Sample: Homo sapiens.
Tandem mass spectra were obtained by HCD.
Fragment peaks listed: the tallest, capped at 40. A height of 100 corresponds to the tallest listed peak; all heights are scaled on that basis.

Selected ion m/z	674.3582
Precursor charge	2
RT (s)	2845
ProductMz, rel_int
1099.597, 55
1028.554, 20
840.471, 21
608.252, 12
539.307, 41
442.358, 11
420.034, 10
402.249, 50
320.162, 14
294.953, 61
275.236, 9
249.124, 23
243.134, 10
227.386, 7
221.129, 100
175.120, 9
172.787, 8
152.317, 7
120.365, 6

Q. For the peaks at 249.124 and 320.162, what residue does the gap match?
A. Gap: 71.038 | Match: alanine (A) | Residue mass: 71.037

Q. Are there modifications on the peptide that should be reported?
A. No modification to report.

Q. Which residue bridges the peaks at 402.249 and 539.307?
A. The residue matching the gap of 137.058 is histidine (H), residue mass 137.059.

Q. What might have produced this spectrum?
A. TFASTSTLHGLGR (confidence 0.99)

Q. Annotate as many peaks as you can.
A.
175.120,y1
402.249,y4
539.307,y5
840.471,y8
1028.554,y10
1099.597,y11
249.124,b2
320.162,b3
221.129,a2

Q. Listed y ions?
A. y1, y4, y5, y8, y10 and y11.

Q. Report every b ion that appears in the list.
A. b2 and b3.

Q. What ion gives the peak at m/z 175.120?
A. m/z 175.120 represents y1, namely the last residue (R), charge 1+.